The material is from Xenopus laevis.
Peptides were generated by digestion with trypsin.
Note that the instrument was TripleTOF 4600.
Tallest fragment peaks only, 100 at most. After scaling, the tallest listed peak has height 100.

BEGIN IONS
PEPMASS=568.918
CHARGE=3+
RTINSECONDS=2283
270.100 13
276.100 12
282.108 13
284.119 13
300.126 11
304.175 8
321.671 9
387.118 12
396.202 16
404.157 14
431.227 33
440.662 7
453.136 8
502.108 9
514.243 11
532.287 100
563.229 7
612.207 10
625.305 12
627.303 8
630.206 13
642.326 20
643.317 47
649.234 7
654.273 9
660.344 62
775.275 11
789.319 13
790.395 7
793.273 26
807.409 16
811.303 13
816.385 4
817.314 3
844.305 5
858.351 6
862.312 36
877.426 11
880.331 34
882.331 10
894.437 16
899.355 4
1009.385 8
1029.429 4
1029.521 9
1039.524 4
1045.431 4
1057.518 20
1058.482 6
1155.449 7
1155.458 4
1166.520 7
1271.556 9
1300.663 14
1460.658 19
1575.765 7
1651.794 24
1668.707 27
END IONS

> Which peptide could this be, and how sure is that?
EDC(cam)DKYSFQTQQR 0.99

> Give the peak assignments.
y4 (532.287); y5 (660.344); y5-NH3 (643.317); b7-H2O (880.331); b6-H2O (793.273); y8 (1057.518); y5-H2O (642.326); y11 (1460.658); y6 (807.409); y7 (894.437); b5-H2O (630.206); b6 (811.303); y7-NH3 (877.426); y5-H2O²⁺ (321.671); y6-NH3 (790.395); b9-H2O (1155.449); b7-H2O²⁺ (440.662); precursor-NH3³⁺ (563.229)

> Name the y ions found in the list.
y4, y5, y6, y7, y8 and y11.